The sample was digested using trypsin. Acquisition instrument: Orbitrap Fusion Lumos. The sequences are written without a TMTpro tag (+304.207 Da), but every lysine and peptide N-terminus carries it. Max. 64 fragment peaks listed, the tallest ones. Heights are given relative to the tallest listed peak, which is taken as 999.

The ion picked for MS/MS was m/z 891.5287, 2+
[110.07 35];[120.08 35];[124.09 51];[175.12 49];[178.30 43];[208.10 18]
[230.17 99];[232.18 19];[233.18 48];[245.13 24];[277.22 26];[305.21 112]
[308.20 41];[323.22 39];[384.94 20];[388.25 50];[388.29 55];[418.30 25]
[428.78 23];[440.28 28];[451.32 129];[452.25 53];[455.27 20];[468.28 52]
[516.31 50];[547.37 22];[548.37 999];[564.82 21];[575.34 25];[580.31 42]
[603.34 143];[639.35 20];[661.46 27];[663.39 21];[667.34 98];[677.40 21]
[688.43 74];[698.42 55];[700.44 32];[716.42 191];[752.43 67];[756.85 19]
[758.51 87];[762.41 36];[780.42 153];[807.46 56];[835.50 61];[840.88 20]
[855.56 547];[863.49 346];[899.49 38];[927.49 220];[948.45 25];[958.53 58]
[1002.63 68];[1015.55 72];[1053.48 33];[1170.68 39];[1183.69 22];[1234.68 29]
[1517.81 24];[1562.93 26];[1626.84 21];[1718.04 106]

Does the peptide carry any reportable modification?
Yes - oxidation on M1.

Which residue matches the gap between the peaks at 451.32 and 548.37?
Between the peaks lies a gap of 97.05, matching proline (P), for which the residue mass is 97.05.

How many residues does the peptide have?
Peptide length = 10 residues.

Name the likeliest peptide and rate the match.
M[Oxidation]QSIFPPIPK
Confidence: firm, 99%

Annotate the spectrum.
451.32  y1 +K
548.37  y2 +P
661.46  y3 +I
758.51  y4 +P
855.56  y5 +P
1002.63  y6 +F
452.25  b1 +M[Oxidation]
580.31  b2 +Q
667.34  b3 +S
780.42  b4 +I
927.49  b5 +F
1234.68  b8 +PPI
516.31  b2-CH4SO
603.34  b3-CH4SO
716.42  b4-CH4SO
762.41  b4-H2O
863.49  b5-CH4SO
1170.68  b8-CH4SO
639.35  a3
752.43  a4
899.49  a5
245.13  int(FP)
308.20  int(PPI)
455.27  int(IFPP)
120.08  imm(F)
305.21  intact tag

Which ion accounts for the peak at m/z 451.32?
The peak at m/z 451.32 is assigned to y1, which represents the last residue (K), charge 1+.